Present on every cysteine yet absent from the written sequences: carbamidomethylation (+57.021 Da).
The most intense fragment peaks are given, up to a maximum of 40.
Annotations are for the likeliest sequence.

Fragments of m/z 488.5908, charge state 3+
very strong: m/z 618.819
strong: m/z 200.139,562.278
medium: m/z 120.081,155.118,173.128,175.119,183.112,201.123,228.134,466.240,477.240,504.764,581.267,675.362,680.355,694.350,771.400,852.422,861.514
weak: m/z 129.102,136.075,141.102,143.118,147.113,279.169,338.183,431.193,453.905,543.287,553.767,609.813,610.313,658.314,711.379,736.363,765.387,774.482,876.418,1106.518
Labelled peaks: 136.075 -> imm. Y, 175.119 -> y1, 200.139 -> a2, 228.134 -> b2, 338.183 -> y2, 466.240 -> y3, 504.764 -> y8++, 553.767 -> y9-NH3++, 562.278 -> y9++, 581.267 -> y4, 609.813 -> y10-H2O++, 610.313 -> y10-H2O++ 13C, 618.819 -> y10++, 675.362 -> y11++, 694.350 -> y5, 765.387 -> y6, 852.422 -> y7, 1106.518 -> y9-NH3
Putative peptide: NLIDRSALDQYR (99%)
PTMs: none
Error: -1.5 ppm
Share of listed intensity explained: 69%
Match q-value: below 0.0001
Neutral mass: 1462.751 Da
Order not shown by the fragments: none

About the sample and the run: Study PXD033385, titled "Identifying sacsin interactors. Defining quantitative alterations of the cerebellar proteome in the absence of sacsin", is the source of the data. Organisms in this study: Homo sapiens and Mus musculus. Sample conditions: strain: C57BL/6; material: cerebellum; genotype: wild type; extract: whole tissue lysate (8 M urea); method: Orbitrap Exploris 480. The proteins had been digested by trypsin. Precursor fragmentation: HCD.